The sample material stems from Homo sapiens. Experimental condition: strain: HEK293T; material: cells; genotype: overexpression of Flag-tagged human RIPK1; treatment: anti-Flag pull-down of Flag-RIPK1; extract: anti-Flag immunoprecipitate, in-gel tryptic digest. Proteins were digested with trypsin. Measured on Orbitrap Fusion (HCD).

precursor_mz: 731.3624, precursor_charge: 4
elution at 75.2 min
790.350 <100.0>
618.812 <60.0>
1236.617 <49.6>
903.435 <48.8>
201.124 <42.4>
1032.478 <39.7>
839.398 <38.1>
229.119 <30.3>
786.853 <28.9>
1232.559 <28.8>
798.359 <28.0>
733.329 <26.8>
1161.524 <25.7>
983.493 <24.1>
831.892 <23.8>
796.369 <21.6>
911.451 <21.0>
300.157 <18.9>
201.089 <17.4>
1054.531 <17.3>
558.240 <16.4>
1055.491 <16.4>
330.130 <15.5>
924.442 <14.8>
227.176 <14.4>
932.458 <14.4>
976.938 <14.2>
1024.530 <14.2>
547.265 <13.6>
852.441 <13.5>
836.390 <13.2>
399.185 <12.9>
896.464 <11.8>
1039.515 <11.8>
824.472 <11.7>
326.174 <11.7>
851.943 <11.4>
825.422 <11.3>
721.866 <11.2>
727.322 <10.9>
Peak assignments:
m/z 839.398: y7
m/z 1039.515: y9 +TV
m/z 786.853: b15^2
m/z 836.390: b16^2 +V
Matches:
- M[Oxidation]KETAHSVLGSDANDVVITVPFDFGEK | 0.60
Measured neutral mass: 2921.420 Da